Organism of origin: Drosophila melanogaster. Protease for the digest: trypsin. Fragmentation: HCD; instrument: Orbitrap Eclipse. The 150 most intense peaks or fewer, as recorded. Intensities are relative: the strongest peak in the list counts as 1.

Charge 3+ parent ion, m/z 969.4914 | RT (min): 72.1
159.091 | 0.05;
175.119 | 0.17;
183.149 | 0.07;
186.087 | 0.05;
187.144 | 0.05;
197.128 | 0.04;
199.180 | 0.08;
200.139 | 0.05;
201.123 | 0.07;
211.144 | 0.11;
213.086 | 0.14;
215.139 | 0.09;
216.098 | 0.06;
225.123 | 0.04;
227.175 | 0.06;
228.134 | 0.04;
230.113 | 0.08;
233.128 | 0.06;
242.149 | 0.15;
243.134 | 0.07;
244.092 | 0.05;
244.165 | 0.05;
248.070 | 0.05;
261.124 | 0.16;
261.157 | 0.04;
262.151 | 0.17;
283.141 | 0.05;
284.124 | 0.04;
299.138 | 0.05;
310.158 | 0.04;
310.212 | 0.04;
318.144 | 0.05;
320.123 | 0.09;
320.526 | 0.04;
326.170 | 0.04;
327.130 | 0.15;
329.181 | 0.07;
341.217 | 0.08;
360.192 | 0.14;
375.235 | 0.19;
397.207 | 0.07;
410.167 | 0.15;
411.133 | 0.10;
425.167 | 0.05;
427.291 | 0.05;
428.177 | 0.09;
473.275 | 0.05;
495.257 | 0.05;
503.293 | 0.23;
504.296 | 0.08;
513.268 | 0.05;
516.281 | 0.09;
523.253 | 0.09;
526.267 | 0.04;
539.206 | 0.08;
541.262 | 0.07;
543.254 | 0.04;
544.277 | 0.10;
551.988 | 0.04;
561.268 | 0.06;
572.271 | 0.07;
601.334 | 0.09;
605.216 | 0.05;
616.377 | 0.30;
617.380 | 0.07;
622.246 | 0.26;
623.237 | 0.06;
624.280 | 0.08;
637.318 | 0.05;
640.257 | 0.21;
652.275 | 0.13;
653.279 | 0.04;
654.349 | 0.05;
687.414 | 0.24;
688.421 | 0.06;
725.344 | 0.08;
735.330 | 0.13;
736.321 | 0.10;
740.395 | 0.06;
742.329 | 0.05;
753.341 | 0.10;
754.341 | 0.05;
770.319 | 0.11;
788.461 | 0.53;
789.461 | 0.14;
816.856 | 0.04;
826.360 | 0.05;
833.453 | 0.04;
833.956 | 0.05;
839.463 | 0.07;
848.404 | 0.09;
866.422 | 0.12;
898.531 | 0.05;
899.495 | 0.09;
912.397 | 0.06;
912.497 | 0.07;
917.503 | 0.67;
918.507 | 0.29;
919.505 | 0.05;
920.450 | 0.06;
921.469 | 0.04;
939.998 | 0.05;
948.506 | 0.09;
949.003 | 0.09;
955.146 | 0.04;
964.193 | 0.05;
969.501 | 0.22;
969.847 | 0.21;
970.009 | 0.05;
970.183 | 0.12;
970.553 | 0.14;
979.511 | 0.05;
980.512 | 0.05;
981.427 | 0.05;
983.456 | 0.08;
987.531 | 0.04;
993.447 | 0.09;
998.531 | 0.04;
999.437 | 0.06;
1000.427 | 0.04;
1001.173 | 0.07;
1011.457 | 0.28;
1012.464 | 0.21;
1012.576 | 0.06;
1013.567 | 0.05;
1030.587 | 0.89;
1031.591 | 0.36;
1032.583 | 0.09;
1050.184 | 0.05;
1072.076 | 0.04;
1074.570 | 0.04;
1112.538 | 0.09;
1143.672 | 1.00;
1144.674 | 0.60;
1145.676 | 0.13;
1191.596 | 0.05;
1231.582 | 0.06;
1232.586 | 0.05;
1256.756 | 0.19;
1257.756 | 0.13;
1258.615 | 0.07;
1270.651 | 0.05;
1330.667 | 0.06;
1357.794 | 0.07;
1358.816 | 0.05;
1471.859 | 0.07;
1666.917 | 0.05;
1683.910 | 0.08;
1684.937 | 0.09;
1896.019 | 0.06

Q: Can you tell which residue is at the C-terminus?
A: Arginine, i.e. R.

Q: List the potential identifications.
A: LQSC(cam)YPYVPDPDNTIILETALQLSR
Match probability: 99%

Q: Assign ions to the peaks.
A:
175.12 → y1
187.14 → int TI-CO
197.13 → int VP
199.18 → int II-CO
201.12 → int LS
213.09 → int PD
215.14 → int TI
216.10 → int QS
225.12 → b2-NH3
227.18 → int II
233.13 → int YP-CO
242.15 → b2
243.13 → int LE
248.07 → int SC(cam)
261.12 → int YP
262.15 → y2
327.13 → int PDN
329.18 → b3
360.19 → int PYV
375.24 → y3
411.13 → int SC(cam)Y
425.17 → int PDPD
428.18 → int PDNT
503.29 → y4
504.30 → y4 isotope
523.25 → int YPYV
539.21 → int PDPDN
541.26 → int PDNTI
572.27 → int PYVPD
616.38 → y5
617.38 → y5 isotope
624.28 → a5
640.26 → int PDPDNT
652.28 → b5
653.28 → b5 isotope
654.35 → int PDNTII
687.41 → y6
688.42 → y6 isotope
788.46 → y7
789.46 → y7 isotope
833.45 → y15-H2O^2+
833.96 → y15-H2O^2+ isotope
899.50 → y8-H2O
912.40 → b7
917.50 → y8
918.51 → y8 isotope
919.51 → y8 2nd isotope
940.00 → y17-NH3^2+
948.51 → y17^2+
949.00 → y17^2+ isotope
993.45 → b8-H2O
1011.46 → b8
1012.46 → b8 isotope
1012.58 → y9-H2O
1013.57 → y9-NH3
1030.59 → y9
1031.59 → y9 isotope
1143.67 → y10
1144.67 → y10 isotope
1145.68 → y10 2nd isotope
1256.76 → y11
1257.76 → y11 isotope
1357.79 → y12
1471.86 → y13
1896.02 → y17

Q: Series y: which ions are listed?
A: y1, y2, y3, y4, y5, y6, y7, y8, y9, y10, y11, y12, y13 and y17.

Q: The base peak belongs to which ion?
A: For m/z 1143.672, the assignment is y10: the last 10 residues (ILETALQLSR), charge 1+.

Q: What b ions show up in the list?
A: b2, b3, b5, b7 and b8.

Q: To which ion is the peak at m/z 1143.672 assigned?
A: You are looking at y10 at m/z 1143.672, which corresponds to the last 10 residues (ILETALQLSR), charge 1+.